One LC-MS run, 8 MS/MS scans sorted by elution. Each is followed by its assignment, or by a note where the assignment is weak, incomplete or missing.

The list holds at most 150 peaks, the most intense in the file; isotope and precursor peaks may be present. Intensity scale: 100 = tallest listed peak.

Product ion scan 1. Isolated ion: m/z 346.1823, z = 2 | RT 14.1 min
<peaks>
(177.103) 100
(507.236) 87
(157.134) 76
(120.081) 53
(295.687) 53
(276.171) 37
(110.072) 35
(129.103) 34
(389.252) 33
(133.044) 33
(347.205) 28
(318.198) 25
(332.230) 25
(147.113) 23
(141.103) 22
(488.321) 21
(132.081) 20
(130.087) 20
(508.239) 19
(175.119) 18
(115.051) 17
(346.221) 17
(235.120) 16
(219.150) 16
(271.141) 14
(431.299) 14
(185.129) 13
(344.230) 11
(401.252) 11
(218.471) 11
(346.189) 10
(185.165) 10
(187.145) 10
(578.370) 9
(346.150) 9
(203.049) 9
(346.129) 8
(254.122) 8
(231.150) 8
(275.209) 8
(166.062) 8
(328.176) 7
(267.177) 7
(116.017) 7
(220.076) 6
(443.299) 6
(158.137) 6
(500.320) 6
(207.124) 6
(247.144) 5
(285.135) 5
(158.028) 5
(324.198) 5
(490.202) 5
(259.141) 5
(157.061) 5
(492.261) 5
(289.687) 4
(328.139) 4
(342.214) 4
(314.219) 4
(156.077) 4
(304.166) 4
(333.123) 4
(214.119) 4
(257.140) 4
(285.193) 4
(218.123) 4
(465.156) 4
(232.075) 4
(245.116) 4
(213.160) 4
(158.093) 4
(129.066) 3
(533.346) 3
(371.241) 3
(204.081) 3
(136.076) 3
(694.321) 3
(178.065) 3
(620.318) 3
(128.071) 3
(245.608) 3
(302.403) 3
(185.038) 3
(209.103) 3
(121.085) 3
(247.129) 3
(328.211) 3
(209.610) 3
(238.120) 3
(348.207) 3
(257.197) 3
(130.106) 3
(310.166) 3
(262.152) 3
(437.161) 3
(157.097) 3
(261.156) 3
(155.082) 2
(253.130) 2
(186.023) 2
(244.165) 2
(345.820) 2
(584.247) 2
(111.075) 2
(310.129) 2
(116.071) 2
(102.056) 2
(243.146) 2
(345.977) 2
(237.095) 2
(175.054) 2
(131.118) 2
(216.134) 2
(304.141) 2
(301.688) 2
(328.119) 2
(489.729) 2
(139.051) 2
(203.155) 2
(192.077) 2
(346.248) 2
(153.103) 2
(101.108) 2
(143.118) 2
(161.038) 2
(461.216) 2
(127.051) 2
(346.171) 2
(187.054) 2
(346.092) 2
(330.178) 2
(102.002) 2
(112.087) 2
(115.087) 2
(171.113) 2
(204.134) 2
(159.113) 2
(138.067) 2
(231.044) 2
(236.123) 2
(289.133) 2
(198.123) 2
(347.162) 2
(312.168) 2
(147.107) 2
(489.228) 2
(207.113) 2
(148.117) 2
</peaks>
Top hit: no reliable match

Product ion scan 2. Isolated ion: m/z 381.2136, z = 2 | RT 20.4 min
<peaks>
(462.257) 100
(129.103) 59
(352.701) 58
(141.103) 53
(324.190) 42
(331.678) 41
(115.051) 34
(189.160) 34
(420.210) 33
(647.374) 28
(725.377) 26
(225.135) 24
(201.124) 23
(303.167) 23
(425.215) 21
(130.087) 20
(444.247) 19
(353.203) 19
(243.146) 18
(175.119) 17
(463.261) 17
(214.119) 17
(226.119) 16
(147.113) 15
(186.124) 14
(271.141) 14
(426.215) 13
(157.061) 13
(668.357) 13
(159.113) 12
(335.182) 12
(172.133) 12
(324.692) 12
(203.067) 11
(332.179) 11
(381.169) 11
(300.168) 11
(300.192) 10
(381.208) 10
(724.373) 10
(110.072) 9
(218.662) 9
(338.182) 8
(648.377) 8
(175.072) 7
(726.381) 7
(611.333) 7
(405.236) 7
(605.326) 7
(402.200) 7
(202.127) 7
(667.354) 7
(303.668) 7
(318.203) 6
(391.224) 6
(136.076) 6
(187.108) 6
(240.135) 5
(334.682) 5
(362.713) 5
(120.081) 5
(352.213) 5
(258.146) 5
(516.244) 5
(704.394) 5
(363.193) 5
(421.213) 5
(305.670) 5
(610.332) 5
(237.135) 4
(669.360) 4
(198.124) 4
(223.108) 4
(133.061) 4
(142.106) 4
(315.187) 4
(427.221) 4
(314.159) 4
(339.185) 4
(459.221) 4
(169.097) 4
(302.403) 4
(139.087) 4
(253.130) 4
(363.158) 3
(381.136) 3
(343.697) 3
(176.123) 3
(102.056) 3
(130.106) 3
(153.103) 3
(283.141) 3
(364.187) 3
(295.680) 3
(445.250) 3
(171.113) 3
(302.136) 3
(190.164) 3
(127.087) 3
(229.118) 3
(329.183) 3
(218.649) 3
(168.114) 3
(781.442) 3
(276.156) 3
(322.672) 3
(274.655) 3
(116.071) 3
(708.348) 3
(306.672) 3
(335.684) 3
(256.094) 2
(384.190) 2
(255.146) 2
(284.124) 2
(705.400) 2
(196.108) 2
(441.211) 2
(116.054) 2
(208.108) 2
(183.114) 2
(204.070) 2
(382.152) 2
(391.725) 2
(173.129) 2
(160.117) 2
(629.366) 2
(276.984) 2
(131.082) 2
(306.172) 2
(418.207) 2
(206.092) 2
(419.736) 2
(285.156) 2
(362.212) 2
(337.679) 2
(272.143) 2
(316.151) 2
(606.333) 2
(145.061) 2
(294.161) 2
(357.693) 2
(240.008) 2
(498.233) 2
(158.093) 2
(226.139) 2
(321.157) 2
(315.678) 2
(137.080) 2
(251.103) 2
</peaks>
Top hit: NKGVSEK
ID confidence: 0.90
Could also be: none in contention
Theoretical neutral mass: 760.4079 Da; Backbone bonds with an ion: 5 of 6; Order not shown by the fragments: V4-S5
What each peak is: 102.056 -> imm(E); 129.103 -> y1-H2O; 130.087 -> y1-NH3; 130.106 -> y1-H2O+i; 147.113 -> y1; 225.135 -> b2-H2O; 226.119 -> b2-NH3; 226.139 -> b2-H2O+i; 243.146 -> b2; 258.146 -> y2-H2O; 276.156 -> y2; 283.141 -> b3-NH3; 300.168 -> b3; 315.187 -> y6-H2O^2; 315.678 -> y6-NH3^2; 316.151 -> internal VSE; 324.190 -> y6^2; 324.692 -> y6^2+i; 444.247 -> y4-H2O; 445.250 -> y4-H2O+i; 462.257 -> y4; 463.261 -> y4+i; 629.366 -> y6-H2O; 647.374 -> y6; 648.377 -> y6+i

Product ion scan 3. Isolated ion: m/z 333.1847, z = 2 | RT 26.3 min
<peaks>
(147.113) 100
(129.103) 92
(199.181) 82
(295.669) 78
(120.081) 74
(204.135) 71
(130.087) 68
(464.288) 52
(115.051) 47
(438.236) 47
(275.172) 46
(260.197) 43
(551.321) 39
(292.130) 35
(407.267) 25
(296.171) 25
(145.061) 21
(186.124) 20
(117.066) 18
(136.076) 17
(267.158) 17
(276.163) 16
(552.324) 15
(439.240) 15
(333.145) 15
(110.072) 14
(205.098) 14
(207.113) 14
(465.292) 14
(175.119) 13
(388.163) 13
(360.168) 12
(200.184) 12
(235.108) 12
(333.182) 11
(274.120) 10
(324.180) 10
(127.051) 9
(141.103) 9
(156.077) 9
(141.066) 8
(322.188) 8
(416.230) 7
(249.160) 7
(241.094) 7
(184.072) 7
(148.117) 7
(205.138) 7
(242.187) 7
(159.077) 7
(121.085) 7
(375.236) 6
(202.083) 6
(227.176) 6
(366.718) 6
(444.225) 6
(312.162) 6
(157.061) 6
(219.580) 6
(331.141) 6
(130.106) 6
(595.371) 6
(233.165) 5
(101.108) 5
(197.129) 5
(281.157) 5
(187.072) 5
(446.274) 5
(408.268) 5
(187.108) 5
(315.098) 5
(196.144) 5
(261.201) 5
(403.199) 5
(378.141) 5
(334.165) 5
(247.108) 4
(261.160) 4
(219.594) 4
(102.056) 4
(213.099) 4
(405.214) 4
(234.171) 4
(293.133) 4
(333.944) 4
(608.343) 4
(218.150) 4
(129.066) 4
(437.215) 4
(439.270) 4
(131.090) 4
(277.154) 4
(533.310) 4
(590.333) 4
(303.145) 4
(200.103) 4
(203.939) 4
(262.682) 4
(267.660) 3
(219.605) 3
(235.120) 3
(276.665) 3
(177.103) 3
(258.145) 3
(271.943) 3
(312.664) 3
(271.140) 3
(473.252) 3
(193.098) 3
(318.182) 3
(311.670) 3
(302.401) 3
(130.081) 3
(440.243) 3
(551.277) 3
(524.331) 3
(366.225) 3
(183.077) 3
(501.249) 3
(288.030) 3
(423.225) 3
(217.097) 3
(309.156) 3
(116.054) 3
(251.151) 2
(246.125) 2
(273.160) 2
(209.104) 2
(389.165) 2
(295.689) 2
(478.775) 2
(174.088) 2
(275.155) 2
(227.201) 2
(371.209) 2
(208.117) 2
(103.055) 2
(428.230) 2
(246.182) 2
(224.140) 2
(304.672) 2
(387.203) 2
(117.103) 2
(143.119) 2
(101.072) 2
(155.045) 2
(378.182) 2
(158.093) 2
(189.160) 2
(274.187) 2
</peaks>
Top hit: GGSGFLK
ID confidence: 0.95
Could also be: none in contention
Theoretical neutral mass: 664.3544 Da; Backbone bonds with an ion: 6 of 6; Order not shown by the fragments: none
What each peak is: 101.108 -> imm(K); 115.051 -> b2; 116.054 -> b2+i; 117.066 -> internal GS-CO; 120.081 -> imm(F); 121.085 -> imm(F)+i; 127.051 -> internal GS-H2O; 129.103 -> y1-H2O; 130.087 -> y1-NH3; 130.106 -> y1-H2O+i; 131.090 -> y1-NH3+i; 145.061 -> internal GS; 147.113 -> y1; 148.117 -> y1+i; 174.088 -> a3; 177.103 -> internal GF-CO; 184.072 -> b3-H2O; 202.083 -> b3; 205.098 -> internal GF; 233.165 -> internal FL-CO; 241.094 -> b4-H2O; 242.187 -> y2-H2O; 260.197 -> y2; 261.160 -> internal FL; 261.201 -> y2+i; 267.158 -> y5-H2O^2; 267.660 -> y5-H2O^2+i; 274.120 -> internal SGF-H2O; 276.163 -> y5^2; 276.665 -> y5^2+i; 292.130 -> internal SGF; 293.133 -> internal SGF+i; 295.669 -> y6-H2O^2; 296.171 -> y6-H2O^2+i; 304.672 -> y6^2; 318.182 -> internal GFL; 324.180 -> parent-H2O^2; 388.163 -> b5-H2O; 389.165 -> b5-H2O+i; 405.214 -> internal SGFL; 407.267 -> y3; 408.268 -> y3+i; 446.274 -> y4-H2O; 464.288 -> y4; 465.292 -> y4+i; 501.249 -> b6-H2O; 533.310 -> y5-H2O; 551.321 -> y5; 552.324 -> y5+i; 590.333 -> y6-H2O; 608.343 -> y6

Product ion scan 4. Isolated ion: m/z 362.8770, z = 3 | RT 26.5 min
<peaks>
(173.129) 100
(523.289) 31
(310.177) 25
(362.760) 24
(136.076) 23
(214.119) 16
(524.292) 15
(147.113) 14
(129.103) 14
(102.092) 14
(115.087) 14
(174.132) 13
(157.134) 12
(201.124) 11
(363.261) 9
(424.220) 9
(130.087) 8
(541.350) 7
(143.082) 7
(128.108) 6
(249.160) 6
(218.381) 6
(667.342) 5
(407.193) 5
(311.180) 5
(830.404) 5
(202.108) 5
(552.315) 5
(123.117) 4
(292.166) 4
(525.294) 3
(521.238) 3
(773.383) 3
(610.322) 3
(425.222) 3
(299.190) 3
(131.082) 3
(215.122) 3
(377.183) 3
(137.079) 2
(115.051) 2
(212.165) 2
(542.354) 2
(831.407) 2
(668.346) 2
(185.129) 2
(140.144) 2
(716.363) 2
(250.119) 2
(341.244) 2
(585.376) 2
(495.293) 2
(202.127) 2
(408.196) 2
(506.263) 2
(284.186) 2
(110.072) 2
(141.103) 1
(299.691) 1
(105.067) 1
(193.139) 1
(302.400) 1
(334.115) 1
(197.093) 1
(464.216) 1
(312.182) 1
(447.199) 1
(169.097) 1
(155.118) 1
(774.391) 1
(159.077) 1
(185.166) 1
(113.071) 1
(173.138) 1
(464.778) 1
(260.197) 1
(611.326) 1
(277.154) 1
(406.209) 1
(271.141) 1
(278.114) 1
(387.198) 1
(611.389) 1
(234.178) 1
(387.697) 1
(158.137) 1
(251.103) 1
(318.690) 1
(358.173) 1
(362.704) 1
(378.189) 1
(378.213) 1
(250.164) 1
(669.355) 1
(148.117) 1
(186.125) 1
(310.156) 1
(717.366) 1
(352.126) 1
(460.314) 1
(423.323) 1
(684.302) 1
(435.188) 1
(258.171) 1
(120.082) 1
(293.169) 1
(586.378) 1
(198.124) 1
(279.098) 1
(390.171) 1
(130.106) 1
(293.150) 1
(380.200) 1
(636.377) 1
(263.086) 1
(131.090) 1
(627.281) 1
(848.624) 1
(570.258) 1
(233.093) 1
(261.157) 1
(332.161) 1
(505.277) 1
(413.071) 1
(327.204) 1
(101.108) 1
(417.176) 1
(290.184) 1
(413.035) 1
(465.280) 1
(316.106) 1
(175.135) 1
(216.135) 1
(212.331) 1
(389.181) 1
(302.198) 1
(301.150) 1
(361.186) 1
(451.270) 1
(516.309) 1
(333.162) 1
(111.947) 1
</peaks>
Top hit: not identified

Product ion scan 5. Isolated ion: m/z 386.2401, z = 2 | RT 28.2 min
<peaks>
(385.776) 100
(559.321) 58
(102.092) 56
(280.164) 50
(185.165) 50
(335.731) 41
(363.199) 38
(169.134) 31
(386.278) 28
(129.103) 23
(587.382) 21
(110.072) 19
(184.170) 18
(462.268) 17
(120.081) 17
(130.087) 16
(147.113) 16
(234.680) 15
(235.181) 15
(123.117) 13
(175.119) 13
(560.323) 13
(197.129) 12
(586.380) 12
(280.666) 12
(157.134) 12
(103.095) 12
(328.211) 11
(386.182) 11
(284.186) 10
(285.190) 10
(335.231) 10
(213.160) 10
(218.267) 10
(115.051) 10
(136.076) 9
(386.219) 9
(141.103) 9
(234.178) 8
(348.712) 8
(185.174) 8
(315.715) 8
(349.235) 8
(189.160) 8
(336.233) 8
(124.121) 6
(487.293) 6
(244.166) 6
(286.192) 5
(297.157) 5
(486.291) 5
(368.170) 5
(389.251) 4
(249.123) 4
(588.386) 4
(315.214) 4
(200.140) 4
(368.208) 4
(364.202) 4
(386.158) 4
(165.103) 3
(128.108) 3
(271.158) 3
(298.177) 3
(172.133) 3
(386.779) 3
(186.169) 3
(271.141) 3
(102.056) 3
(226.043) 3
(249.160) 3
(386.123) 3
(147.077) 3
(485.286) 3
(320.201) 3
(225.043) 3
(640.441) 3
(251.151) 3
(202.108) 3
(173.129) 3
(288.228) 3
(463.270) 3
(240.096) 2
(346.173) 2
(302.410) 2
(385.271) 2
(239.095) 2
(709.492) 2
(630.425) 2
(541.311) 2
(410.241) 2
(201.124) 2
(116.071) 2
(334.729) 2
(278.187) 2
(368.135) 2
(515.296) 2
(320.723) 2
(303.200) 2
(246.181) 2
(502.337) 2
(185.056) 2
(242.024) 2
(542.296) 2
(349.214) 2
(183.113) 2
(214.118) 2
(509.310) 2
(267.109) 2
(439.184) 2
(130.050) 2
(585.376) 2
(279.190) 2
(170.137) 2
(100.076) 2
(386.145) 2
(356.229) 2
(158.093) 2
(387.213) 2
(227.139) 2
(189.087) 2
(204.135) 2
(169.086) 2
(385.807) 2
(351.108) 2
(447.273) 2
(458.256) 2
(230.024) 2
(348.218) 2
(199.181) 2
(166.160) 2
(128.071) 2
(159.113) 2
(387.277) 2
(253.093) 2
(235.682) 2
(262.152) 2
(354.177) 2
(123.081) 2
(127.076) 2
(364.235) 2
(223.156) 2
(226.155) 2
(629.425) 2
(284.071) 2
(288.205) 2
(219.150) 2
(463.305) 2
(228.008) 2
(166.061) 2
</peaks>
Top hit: VIPVTSR
ID confidence: 0.45
Could also be: none in contention
What each peak is: 158.093 -> y1-NH3; 175.119 -> y1; 185.165 -> a2; 186.169 -> a2+i; 213.160 -> b2; 262.152 -> y2; 271.158 -> y5-H2O^2; 280.164 -> y5^2; 280.666 -> y5^2+i; 298.177 -> internal PVT; 346.173 -> y3-NH3; 363.199 -> y3; 364.202 -> y3+i; 462.268 -> y4; 463.270 -> y4+i; 541.311 -> y5-H2O; 542.296 -> y5-NH3; 559.321 -> y5; 560.323 -> y5+i

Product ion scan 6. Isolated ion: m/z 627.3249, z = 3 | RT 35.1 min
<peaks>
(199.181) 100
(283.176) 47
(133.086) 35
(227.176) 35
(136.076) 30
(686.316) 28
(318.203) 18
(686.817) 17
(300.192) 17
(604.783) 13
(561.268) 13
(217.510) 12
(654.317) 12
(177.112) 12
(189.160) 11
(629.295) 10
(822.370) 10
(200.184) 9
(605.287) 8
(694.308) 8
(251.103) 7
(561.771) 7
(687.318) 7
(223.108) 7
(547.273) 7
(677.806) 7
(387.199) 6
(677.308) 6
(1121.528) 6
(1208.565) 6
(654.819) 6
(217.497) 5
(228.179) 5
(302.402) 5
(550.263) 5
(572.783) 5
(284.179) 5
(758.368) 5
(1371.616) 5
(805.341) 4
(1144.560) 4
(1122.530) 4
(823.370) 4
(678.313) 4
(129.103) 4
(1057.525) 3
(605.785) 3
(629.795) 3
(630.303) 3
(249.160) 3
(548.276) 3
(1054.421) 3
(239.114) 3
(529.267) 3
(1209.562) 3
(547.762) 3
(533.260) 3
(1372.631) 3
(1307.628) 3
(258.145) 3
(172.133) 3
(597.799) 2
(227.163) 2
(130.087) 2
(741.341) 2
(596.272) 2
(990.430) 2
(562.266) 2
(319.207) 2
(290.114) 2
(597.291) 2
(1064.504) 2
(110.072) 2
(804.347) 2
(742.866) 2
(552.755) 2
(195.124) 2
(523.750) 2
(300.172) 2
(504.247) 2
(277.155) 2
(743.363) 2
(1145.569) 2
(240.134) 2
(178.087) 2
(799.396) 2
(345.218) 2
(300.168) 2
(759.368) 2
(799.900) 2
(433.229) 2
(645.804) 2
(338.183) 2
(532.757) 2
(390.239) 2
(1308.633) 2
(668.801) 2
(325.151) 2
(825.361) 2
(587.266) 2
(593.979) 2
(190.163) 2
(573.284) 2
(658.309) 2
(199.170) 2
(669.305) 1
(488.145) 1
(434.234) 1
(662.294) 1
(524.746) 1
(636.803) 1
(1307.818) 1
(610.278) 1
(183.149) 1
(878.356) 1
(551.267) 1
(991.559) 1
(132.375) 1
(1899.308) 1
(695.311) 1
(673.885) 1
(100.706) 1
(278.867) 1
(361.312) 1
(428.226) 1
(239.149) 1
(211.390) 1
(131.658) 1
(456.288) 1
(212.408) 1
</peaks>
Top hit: no confident match

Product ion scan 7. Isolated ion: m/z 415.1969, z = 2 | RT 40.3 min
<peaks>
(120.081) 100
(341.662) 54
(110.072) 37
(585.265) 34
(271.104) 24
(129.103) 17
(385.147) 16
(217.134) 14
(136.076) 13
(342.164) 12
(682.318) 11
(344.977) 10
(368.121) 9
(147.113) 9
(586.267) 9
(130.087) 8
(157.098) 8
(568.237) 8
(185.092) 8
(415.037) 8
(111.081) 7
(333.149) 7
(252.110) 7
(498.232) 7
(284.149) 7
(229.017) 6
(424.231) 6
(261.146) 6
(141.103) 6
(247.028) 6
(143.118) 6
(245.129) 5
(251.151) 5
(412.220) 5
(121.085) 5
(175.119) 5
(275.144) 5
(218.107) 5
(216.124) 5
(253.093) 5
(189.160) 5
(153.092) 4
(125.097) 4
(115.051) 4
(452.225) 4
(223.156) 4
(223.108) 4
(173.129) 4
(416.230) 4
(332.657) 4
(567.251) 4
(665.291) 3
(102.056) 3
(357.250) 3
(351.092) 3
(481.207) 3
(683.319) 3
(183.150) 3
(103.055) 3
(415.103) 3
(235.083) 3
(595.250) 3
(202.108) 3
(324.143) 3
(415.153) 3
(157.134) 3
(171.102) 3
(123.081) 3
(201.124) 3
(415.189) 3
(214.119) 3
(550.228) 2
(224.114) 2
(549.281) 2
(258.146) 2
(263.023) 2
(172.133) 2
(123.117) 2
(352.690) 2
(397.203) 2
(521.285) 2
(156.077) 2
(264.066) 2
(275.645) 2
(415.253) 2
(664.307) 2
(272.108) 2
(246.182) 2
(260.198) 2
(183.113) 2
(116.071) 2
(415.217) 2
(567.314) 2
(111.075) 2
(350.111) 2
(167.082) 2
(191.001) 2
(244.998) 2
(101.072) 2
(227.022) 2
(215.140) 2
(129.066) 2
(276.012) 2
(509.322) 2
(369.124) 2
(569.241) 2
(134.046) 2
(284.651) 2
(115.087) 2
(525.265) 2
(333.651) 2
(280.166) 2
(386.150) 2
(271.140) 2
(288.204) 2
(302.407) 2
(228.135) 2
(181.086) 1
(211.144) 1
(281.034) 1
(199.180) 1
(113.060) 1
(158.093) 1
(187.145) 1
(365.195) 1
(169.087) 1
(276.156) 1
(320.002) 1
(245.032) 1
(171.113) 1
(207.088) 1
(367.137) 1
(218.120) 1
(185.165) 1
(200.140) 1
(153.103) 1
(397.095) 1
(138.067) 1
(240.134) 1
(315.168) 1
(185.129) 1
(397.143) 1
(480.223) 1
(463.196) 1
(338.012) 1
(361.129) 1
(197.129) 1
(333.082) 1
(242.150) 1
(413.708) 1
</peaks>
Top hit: FPSINHD
ID confidence: 0.95
Could also be: none in contention
Theoretical neutral mass: 828.3766 Da; Backbone bonds with an ion: 6 of 6; Order not shown by the fragments: none
What each peak is: 110.072 -> imm(H); 111.075 -> imm(H)+i; 120.081 -> imm(F); 121.085 -> imm(F)+i; 134.046 -> y1; 157.098 -> internal PS-CO; 167.082 -> internal PS-H2O; 173.129 -> internal SI-CO; 183.113 -> internal SI-H2O; 185.092 -> internal PS; 200.140 -> internal IN-CO; 201.124 -> internal SI; 217.134 -> a2; 224.114 -> internal NH-CO; 228.135 -> internal IN; 245.129 -> b2; 252.110 -> internal NH; 253.093 -> y2-H2O; 271.104 -> y2; 272.108 -> y2+i; 315.168 -> internal SIN; 332.657 -> y6-H2O^2; 333.149 -> y6-NH3^2; 333.651 -> y6-NH3^2+i; 341.662 -> y6^2; 342.164 -> y6^2+i; 365.195 -> internal INH; 367.137 -> y3-H2O; 368.121 -> y3-NH3; 369.124 -> y3-NH3+i; 385.147 -> y3; 386.150 -> y3+i; 412.220 -> internal PSIN; 452.225 -> internal SINH; 480.223 -> y4-H2O; 481.207 -> y4-NH3; 498.232 -> y4; 549.281 -> internal PSINH; 567.251 -> y5-H2O; 568.237 -> y5-NH3; 569.241 -> y5-NH3+i; 585.265 -> y5; 586.267 -> y5+i; 664.307 -> y6-H2O; 665.291 -> y6-NH3; 682.318 -> y6; 683.319 -> y6+i

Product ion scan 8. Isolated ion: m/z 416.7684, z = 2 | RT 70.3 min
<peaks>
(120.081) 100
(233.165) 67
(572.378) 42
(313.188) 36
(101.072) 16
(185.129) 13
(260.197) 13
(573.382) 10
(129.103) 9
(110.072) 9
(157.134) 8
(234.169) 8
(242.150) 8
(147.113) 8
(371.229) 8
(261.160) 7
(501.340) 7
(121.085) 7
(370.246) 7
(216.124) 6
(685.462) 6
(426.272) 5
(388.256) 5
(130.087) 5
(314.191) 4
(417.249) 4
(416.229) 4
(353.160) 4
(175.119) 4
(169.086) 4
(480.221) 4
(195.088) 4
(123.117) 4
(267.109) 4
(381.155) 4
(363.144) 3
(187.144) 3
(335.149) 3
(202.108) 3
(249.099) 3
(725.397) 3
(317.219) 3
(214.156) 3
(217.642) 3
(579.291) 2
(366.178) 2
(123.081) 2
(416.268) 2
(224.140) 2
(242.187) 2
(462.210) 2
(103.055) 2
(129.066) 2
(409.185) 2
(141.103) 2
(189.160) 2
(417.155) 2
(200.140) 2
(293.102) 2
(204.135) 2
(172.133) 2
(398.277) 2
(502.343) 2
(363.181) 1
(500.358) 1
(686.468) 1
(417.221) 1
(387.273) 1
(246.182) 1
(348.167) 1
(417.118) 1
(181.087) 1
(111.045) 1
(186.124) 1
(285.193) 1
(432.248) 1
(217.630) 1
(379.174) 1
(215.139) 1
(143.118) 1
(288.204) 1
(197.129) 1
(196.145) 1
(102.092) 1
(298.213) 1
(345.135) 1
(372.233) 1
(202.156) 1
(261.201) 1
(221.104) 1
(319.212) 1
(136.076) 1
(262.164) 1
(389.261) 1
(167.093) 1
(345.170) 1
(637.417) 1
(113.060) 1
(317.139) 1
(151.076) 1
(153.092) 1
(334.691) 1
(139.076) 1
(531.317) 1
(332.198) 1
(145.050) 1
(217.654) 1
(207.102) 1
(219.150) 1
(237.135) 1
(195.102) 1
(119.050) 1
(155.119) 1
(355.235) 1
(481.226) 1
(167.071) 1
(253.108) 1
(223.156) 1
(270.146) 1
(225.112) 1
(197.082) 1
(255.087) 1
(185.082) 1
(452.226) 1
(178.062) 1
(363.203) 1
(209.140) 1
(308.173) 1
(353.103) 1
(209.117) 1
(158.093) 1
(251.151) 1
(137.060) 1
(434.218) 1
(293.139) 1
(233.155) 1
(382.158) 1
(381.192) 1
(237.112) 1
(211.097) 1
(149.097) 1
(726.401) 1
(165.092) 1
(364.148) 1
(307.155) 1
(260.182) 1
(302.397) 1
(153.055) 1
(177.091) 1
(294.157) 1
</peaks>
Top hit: FIALQIK
ID confidence: 0.95
Could also be: none in contention
Theoretical neutral mass: 831.5218 Da; Backbone bonds with an ion: 6 of 6; Order not shown by the fragments: none
What each peak is: 101.072 -> imm(Q); 120.081 -> imm(F); 121.085 -> imm(F)+i; 129.103 -> y1-H2O; 130.087 -> y1-NH3; 147.113 -> y1; 157.134 -> internal IA-CO; 185.129 -> internal IA; 214.156 -> internal LQ-CO; 233.165 -> a2; 234.169 -> a2+i; 242.150 -> internal LQ; 242.187 -> y2-H2O; 260.197 -> y2; 261.160 -> b2; 261.201 -> y2+i; 262.164 -> b2+i; 298.213 -> internal IAL; 313.188 -> internal ALQ; 314.191 -> internal ALQ+i; 332.198 -> b3; 355.235 -> internal LQI; 370.246 -> y3-H2O; 371.229 -> y3-NH3; 372.233 -> y3-NH3+i; 388.256 -> y3; 389.261 -> y3+i; 426.272 -> internal IALQ; 501.340 -> y4; 502.343 -> y4+i; 572.378 -> y5; 573.382 -> y5+i; 685.462 -> y6; 686.468 -> y6+i

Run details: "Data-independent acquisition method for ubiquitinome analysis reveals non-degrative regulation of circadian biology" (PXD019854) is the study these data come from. Sample source (organism): Homo sapiens. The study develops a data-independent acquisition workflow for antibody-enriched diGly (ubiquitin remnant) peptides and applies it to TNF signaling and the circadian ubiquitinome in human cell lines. Sample conditions: strain: U2OS; material: cells; treatment: MG132 (proteasome inhibitor); dose: 10 µM; time: 4 h; medium: DMEM with 10% fetal bovine serum; extract: diGly (K-ε-GG) antibody enrichment; fraction: pool P2. The sample was digested using trypsin. Measured on Q Exactive (HCD).